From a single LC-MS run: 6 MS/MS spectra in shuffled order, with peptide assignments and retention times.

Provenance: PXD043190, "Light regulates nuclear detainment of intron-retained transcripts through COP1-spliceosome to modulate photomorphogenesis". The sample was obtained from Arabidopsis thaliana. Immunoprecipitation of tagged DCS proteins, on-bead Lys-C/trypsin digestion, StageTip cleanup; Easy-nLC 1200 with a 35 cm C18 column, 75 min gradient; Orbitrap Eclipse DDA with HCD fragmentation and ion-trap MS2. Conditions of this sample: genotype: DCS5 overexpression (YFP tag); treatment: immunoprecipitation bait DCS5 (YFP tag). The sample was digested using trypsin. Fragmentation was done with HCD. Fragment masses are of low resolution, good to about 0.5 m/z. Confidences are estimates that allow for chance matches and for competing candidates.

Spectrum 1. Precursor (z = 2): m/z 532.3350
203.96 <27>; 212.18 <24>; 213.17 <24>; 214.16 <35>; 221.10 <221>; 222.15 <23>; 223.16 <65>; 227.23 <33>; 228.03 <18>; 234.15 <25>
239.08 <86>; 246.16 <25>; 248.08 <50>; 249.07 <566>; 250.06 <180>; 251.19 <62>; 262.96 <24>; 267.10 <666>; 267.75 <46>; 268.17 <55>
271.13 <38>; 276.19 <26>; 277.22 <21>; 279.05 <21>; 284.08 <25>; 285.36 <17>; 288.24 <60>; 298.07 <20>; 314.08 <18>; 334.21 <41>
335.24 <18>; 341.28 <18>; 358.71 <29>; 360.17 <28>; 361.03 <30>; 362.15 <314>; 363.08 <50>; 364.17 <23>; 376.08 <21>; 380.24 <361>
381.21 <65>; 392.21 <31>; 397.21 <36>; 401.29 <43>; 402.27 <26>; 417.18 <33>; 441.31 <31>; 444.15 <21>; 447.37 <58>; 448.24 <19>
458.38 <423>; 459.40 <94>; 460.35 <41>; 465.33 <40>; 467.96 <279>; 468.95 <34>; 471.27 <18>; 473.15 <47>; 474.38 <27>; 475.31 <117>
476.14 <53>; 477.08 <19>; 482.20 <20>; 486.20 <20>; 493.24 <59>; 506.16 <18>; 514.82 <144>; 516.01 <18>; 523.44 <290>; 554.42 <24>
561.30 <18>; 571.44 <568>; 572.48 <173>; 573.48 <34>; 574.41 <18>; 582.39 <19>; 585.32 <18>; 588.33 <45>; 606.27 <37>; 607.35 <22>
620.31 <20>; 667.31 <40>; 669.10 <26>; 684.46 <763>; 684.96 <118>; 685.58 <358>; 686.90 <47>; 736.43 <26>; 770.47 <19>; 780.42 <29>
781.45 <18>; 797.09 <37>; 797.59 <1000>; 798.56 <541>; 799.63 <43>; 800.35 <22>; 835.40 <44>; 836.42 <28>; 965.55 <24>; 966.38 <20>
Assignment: EHLLLGLLR (confidence 0.99)
Peak annotations: 239.08 -> a2; 249.07 -> b2-H2O; 267.10 -> b2; 288.24 -> y2; 362.15 -> b3-H2O; 363.08 -> b3-H2O isotope; 380.24 -> b3; 381.21 -> b3 isotope; 401.29 -> y3; 441.31 -> y4-NH3; 458.38 -> y4; 459.40 -> y4 isotope; 465.33 -> a4; 467.96 -> y8++; 475.31 -> b4-H2O; 493.24 -> b4; 523.44 -> p-H2O++; 554.42 -> y5-NH3; 571.44 -> y5; 572.48 -> y5 isotope; 588.33 -> b5-H2O; 684.46 -> y6; 797.59 -> y7; 798.56 -> y7 isotope
RT (min): 61.0

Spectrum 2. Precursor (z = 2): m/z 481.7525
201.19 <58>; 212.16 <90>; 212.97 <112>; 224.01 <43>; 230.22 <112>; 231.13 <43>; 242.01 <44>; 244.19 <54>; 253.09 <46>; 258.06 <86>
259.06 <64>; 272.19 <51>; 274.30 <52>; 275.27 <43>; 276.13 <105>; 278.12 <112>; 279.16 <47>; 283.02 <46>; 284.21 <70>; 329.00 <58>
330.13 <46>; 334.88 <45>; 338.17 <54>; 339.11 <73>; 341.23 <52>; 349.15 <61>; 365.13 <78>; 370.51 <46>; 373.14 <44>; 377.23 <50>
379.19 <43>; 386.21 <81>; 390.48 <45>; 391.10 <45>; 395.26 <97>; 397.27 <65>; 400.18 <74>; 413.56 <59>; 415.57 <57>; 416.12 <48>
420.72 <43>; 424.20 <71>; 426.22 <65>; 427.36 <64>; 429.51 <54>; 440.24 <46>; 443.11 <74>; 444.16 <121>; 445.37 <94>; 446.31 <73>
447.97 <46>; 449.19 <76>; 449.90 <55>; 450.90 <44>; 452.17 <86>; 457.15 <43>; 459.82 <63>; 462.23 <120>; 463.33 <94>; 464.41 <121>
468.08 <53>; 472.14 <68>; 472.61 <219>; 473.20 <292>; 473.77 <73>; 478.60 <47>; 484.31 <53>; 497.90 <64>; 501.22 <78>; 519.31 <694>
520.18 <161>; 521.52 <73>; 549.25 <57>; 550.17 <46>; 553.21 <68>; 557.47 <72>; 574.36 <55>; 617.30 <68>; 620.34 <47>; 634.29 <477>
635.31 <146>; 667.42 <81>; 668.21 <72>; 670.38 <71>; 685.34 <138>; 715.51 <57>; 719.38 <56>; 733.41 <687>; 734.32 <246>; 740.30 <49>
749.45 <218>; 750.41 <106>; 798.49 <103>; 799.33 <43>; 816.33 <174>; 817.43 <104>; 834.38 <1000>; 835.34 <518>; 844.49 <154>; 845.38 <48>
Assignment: KTVDGPSMK (confidence 0.99)
Peak annotations: 212.16 -> b2-H2O; 230.22 -> b2; 278.12 -> y2; 365.13 -> y3; 426.22 -> b4-H2O; 444.16 -> b4; 462.23 -> y4; 472.61 -> p-H2O++; 519.31 -> y5; 520.18 -> y5 isotope; 617.30 -> y6-NH3; 634.29 -> y6; 635.31 -> y6 isotope; 667.42 -> b7-H2O; 685.34 -> b7; 733.41 -> y7; 734.32 -> y7 isotope; 816.33 -> b8; 817.43 -> b8 isotope; 834.38 -> y8; 835.34 -> y8 isotope
RT (min): 19.4

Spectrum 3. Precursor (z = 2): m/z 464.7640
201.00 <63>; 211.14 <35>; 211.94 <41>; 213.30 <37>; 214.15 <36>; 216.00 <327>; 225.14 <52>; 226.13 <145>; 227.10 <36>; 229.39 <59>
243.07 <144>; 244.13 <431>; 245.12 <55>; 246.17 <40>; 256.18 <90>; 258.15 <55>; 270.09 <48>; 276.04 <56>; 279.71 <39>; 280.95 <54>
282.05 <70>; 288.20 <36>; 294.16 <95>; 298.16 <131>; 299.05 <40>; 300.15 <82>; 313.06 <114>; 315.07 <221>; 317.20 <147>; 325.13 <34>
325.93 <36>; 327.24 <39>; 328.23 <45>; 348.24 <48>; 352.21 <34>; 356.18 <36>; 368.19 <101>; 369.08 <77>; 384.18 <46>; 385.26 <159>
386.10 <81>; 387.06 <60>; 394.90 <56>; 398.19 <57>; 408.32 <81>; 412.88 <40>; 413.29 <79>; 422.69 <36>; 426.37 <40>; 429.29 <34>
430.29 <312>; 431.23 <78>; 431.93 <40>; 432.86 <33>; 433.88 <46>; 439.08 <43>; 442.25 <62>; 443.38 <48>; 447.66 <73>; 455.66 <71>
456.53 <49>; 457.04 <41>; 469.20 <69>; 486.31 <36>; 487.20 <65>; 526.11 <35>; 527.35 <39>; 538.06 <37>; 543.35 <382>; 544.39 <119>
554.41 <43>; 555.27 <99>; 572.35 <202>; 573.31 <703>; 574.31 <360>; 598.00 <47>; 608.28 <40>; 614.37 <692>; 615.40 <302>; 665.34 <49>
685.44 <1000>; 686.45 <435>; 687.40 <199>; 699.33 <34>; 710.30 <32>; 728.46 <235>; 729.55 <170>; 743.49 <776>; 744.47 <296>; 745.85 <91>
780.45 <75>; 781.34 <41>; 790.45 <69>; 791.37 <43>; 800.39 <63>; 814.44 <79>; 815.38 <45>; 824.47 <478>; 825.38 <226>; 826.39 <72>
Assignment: NEAAILAAR (confidence 0.90) or NEAALIAAR (confidence 0.10)
Leucine and isoleucine cannot be told apart here.
Peak annotations, taking the likeliest candidate: 216.00 -> a2; 226.13 -> b2-H2O; 244.13 -> b2; 246.17 -> y2; 298.16 -> b3-NH3; 300.15 -> y3-NH3; 315.07 -> b3; 317.20 -> y3; 368.19 -> b4-H2O; 413.29 -> y4-NH3; 430.29 -> y4; 431.23 -> y4 isotope; 543.35 -> y5; 544.39 -> y5 isotope; 614.37 -> y6; 615.40 -> y6 isotope; 665.34 -> b7-H2O; 685.44 -> y7; 686.45 -> y7 isotope; 814.44 -> y8; 815.38 -> y8 isotope
RT (min): 35.2

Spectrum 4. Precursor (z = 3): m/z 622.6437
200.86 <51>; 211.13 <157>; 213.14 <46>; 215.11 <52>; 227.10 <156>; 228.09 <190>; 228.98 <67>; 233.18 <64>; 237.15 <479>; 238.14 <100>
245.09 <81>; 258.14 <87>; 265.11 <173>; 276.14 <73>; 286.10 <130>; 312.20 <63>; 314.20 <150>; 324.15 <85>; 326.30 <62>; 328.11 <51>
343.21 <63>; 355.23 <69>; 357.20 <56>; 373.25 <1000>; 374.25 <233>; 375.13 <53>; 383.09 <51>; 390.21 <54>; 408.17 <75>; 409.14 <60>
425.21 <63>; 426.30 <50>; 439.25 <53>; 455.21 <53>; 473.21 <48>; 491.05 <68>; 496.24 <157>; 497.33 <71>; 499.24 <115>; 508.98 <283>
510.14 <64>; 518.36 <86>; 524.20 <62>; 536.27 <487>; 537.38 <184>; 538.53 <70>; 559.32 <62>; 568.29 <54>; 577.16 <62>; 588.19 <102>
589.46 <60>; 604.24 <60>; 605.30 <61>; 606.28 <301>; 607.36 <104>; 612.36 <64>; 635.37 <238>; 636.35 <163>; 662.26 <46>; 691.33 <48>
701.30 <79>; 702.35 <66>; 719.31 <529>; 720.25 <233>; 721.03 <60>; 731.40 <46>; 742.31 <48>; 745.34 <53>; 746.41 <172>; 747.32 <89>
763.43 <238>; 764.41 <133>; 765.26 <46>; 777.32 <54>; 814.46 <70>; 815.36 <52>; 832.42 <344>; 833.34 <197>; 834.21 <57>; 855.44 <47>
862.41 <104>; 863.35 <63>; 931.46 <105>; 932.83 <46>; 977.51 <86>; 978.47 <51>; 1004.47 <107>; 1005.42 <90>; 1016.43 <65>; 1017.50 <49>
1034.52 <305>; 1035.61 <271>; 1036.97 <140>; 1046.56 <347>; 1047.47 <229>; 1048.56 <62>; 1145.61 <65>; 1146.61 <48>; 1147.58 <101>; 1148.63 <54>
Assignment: TYEDPLLGDVQVYPEK (confidence 0.99)
Peak annotations: 237.15 -> a2; 258.14 -> y2-H2O; 265.11 -> b2; 276.14 -> y2; 355.23 -> y3-H2O; 373.25 -> y3; 374.25 -> y3 isotope; 536.27 -> y4; 537.38 -> y4 isotope; 588.19 -> b5-H2O; 606.28 -> b5; 607.36 -> b5 isotope; 635.37 -> y5; 701.30 -> b6-H2O; 719.31 -> b6; 720.25 -> b6 isotope; 746.41 -> y6-NH3; 763.43 -> y6; 764.41 -> y6 isotope; 832.42 -> b7; 833.34 -> b7 isotope; 862.41 -> y7; 863.35 -> y7 isotope; 977.51 -> y8; 978.47 -> y8 isotope; 1004.47 -> b9; 1034.52 -> y9; 1147.58 -> y10; 1148.63 -> y10 isotope
RT (min): 64.3

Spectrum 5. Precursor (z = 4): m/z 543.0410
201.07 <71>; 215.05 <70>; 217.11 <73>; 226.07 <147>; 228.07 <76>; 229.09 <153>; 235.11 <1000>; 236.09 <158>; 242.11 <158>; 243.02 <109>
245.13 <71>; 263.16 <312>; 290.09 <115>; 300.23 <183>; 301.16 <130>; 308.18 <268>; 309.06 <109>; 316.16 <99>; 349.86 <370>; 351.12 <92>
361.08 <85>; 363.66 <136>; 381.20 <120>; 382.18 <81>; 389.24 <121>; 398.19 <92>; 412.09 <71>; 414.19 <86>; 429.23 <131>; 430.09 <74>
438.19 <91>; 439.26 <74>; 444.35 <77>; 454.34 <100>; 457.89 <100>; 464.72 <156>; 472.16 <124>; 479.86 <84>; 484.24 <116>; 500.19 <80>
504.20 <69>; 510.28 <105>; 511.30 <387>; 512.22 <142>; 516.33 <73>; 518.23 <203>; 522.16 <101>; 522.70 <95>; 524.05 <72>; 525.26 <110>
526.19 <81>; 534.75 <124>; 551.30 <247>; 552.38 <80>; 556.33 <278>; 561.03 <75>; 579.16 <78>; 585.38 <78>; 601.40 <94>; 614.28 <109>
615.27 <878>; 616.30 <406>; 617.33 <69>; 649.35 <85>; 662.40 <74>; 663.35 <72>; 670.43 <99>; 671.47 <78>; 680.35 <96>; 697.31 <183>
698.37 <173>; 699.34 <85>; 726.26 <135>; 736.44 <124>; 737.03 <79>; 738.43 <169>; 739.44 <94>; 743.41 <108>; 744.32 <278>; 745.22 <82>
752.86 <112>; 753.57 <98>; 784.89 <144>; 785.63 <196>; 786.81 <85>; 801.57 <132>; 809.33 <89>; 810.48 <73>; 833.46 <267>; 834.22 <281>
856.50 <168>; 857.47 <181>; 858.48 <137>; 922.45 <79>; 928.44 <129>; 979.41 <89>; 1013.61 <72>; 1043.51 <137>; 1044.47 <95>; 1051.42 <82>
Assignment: YVLKPPPFALDALEPHM(+15.99)SK (confidence 0.99)
Peak annotations: 217.11 -> y2-NH3; 235.11 -> a2; 245.13 -> b2-H2O; 263.16 -> b2; 349.86 -> b6++; 381.20 -> y3; 398.19 -> b7++; 500.19 -> y4-H2O; 504.20 -> b4; 518.23 -> y4; 522.16 -> y9++; 601.40 -> b5; 614.28 -> y11++; 615.27 -> y5; 616.30 -> y5 isotope; 670.43 -> a6; 736.44 -> y13++; 744.32 -> y6; 745.22 -> y6 isotope; 784.89 -> y14++; 833.46 -> y15++; 857.47 -> y7; 928.44 -> y8; 1013.61 -> b9; 1043.51 -> y9; 1044.47 -> y9 isotope
RT (min): 64.6

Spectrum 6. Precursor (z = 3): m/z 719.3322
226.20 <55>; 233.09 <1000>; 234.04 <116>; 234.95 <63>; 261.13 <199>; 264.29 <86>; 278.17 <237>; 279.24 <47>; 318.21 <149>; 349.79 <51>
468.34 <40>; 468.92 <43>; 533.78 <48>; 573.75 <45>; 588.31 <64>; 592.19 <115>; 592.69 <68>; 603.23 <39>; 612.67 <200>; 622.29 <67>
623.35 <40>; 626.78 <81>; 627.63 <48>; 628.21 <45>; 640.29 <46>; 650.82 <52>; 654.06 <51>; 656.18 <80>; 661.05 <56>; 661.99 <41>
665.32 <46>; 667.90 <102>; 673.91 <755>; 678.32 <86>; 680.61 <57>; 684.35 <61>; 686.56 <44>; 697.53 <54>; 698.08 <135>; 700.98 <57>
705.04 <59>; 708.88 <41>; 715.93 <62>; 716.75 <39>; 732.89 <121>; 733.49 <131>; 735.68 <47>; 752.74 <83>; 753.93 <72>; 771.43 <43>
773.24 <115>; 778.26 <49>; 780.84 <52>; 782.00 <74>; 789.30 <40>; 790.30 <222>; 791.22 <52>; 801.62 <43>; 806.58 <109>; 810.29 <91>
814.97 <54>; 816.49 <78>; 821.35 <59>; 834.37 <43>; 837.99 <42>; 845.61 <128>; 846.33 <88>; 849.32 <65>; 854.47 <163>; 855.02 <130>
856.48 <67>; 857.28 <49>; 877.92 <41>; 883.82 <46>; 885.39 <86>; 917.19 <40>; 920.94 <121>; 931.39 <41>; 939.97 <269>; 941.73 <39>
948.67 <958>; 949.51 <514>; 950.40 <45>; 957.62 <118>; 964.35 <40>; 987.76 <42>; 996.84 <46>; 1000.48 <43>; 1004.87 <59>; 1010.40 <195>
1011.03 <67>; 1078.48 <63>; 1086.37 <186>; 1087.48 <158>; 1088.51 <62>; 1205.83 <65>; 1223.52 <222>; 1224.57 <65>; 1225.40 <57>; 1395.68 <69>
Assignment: M(+15.99)IGMENAGIHETTYNSIMK (confidence 0.99)
Peak annotations: 233.09 -> a2; 261.13 -> b2; 278.17 -> y2; 318.21 -> b3; 592.19 -> y5; 612.67 -> y10++; 650.82 -> b12++; 697.53 -> y12++; 732.89 -> y13++; 790.30 -> y14++; 845.61 -> y15-H2O++; 854.47 -> y15++; 856.48 -> y7; 948.67 -> y17++; 957.62 -> y8; 1086.37 -> y9; 1087.48 -> y9 isotope; 1223.52 -> y10; 1224.57 -> y10 isotope
RT (min): 49.8